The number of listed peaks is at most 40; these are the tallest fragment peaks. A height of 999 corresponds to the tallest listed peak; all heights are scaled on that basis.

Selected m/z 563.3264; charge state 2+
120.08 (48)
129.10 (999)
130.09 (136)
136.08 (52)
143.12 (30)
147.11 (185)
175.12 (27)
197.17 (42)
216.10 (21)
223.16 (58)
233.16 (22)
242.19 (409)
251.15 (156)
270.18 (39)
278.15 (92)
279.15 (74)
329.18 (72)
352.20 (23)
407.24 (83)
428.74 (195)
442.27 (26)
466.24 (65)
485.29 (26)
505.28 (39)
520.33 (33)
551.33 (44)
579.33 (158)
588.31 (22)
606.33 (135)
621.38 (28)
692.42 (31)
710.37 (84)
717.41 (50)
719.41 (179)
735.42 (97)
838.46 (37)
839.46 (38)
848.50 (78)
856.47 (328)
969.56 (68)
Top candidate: (+57.02)-VIHLTNLMK
Posterior probability: 0.90
Next best: none in contention
Mods: carbamidomethylation on the N-terminus
Elemental formula: C50H88N14O13S
Monoisotopic mass: 1124.6376 Da
Precursor error: +0.6 ppm
Share of listed intensity explained: 86%
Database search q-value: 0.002
Precursor neutral mass: 1124.638 Da
Fragment assignments: 129.10 a1; 130.09 y1-NH3; 147.11 y1; 216.10 internal-TN; 223.16 internal-IH-CO; 242.19 a2; 251.15 internal-IH; 270.18 b2; 278.15 y2; 329.18 internal-LTN; 352.20 internal-HLT; 407.24 b3; 428.74 y7++; 442.27 internal-LTNL; 466.24 internal-HLTN; 485.29 y8++; 505.28 y4; 520.33 b4; 588.31 y5-H2O; 606.33 y5; 621.38 b5; 717.41 b6-H2O; 719.41 y6; 735.42 b6; 838.46 y7-H2O; 839.46 y7-H2O iso1; 848.50 b7; 856.47 y7; 969.56 y8

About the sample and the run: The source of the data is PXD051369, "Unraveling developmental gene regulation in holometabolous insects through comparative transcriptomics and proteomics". The sample under study is from Bombyx mori. Sample details: material: whole animal; time: pupa, day 3 post-pupation; stage: pupa. Digestion was done with trypsin. Which instrument and fragmentation? Orbitrap Exploris 480 and HCD.